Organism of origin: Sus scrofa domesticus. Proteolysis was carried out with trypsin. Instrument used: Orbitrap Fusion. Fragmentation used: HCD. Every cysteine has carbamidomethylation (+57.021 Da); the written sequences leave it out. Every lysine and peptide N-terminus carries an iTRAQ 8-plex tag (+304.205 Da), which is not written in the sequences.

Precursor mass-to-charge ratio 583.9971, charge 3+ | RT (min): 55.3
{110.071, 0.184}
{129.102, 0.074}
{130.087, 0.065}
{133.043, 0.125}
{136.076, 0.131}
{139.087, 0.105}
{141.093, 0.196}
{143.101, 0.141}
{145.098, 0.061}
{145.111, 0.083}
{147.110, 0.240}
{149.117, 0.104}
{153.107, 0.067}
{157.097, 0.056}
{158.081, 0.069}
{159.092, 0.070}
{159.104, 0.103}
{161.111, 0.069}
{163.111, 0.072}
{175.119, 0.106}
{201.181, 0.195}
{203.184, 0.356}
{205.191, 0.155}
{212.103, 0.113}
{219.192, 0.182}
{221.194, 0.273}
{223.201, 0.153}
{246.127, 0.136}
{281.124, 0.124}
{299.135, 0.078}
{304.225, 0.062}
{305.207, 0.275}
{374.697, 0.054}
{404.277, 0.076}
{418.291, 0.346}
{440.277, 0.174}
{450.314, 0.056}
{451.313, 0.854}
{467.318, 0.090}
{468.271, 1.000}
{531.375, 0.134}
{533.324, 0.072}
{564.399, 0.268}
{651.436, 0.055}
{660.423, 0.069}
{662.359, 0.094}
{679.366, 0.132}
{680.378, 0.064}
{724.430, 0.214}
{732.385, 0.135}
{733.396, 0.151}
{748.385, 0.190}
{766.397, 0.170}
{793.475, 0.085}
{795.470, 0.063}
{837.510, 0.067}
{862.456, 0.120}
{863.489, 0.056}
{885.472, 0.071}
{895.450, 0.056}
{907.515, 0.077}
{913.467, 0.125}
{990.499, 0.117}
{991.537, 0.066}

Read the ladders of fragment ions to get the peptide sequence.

Precursor at m/z 583.9971 and 3+, hence neutral mass 1748.969 Da.

For the y series, read from the C-terminus and start from water plus a proton (19.018):
y1 451.313: +432.295 = K(+304.21)
y2 564.399: +113.086 = L/I
y3 724.430: +160.031 = C(+57.02)
y4 837.510: +113.080 = L/I
Last y ion to whole peptide (MH+): 912.47 = a stretch that the mass alone does not identify

In the b series, reading runs from the N-terminus and begins at a proton (1.007):
b1 468.271: +467.264 = Y with the terminal +304.21
b3 679.366: +211.095 = tentatively N + P, order unknown
b4 766.397: +87.031 = S
b5 913.467: +147.070 = F

Sequence with mass gaps: Y(211.095 Da)SFLCLK. Read L as L or I.

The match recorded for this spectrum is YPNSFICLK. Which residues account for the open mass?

211.095 Da is PN, whose residues add up to 211.096.
The whole peptide comes to 1748.974 Da, against 1748.969 measured.

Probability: 99%
Fragment matches: 133.04 imm(C(cam)), 136.08 imm(Y), 305.21 tag ion, 440.28 a1, 451.31 y1, 468.27 b1, 564.40 y2, 679.37 b3, 724.43 y3, 748.39 b4-H2O, 766.40 b4, 837.51 y4, 885.47 a5, 895.45 b5-H2O, 913.47 b5